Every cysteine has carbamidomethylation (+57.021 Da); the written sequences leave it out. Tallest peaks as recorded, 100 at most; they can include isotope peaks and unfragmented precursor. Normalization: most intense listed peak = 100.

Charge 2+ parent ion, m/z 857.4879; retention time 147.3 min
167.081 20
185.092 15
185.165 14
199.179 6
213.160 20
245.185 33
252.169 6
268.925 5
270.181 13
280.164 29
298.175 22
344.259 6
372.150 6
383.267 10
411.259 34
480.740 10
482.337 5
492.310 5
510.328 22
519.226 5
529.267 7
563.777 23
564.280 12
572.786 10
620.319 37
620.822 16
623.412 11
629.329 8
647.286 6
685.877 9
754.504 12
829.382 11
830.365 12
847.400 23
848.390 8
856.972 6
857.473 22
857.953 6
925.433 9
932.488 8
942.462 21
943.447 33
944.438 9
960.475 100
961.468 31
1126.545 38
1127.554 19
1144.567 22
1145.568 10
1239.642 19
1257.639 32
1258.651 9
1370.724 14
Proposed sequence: FGAQNESLLPSILVLL (prob. 90%)
Modified residues: none
Theoretical neutral mass: 1712.9713 Da
Backbone bonds with an ion: 7 of 15
Specificity: one end was not made by the enzyme
Residues whose order the peaks leave open: F1-E6, S7-L8, P10-S11
Assignments: internal-PS-H2O = 167.081, internal-PS = 185.092, internal-LV-CO = 185.165, internal-LV = 213.160, y2 = 245.185, internal-LPS-H2O = 280.164, internal-LPS = 298.175, y3 = 344.259, internal-QNE = 372.150, internal-SLLP = 411.259, internal-PSILV = 510.328, internal-PSILVL = 623.412, b6 = 647.286, y7 = 754.504, b8-H2O = 829.382, b8-NH3 = 830.365, b8 = 847.400, b9-H2O = 942.462, b9-NH3 = 943.447, b9 = 960.475, b11-H2O = 1126.545, b11-H2O iso1 = 1127.554, b11 = 1144.567, b11 iso1 = 1145.568, b12-H2O = 1239.642, b12 = 1257.639, b12 iso1 = 1258.651, b13 = 1370.724

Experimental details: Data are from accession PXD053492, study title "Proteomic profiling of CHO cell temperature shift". The material is from Cricetulus griseus. Sample conditions: strain: CHO-K1 (monoclonal antibody producing); material: cells; medium: SFM-II; treatment: temperature shift to 31 °C. Protein cleavage by trypsin. Measured on Orbitrap Eclipse (HCD).